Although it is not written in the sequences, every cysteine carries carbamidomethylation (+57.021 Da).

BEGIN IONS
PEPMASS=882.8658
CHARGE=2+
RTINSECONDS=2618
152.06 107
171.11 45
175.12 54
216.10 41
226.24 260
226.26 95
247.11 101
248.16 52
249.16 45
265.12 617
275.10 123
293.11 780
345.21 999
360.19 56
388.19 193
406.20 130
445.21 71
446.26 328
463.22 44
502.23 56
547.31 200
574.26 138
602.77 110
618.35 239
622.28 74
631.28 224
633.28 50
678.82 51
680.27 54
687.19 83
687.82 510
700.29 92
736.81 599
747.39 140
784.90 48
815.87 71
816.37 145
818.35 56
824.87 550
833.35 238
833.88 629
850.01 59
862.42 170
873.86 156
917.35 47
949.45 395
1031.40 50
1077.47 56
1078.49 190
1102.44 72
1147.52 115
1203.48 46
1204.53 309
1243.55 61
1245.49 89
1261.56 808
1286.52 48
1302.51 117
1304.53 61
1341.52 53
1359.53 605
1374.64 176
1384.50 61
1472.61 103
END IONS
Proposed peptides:
1. EYLGGS(ph)ESDEATTPTK (confident)
Monoisotopic mass: 1763.7139 Da
Error: +1.8 ppm
Cleavages seen: 14 of 15
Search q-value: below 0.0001
Stretches of unproven order: T15-K16
Labelled peaks: internal LG = 171.11, y2 = 248.16, a2 = 265.12, b2-H2O = 275.10, b2 = 293.11, y3 = 345.21, b3-H2O = 388.19, b3 = 406.20, b4-H2O = 445.21, y4 = 446.26, b4 = 463.22, b5-H2O = 502.23, y5 = 547.31, y11-H3PO4²⁺ = 574.26, y12-H3PO4²⁺ = 602.77, y6 = 618.35, y13-H3PO4²⁺ = 631.28, y13²⁺ = 680.27, y14-H3PO4²⁺ = 687.82, y14²⁺ = 736.81, y7 = 747.39, y15²⁺ = 818.35, precursor-H3PO4²⁺ = 833.88, y8 = 862.42, precursor-H2O²⁺ = 873.86, y9 = 949.45, y10 = 1078.49, y11-H3PO4 = 1147.52, y12-H3PO4 = 1204.53, y11 = 1245.49, y13-H3PO4 = 1261.56, y12 = 1302.51, y13-H2O = 1341.52, y13 = 1359.53, y14-H3PO4 = 1374.64, y14 = 1472.61

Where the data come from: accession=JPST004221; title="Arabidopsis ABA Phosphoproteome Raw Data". In terms of species, the sample is from Arabidopsis thaliana. Recorded for this sample: strain: Col-0; genotype: wild type; material: shoot; treatment: abscisic acid (ABA); dose: 50 µM; time: 90 min; extract: phosphopeptide enrichment (HAMMOC). Protein digestion was performed with trypsin. Precursors were fragmented using HCD; instrument: Q Exactive.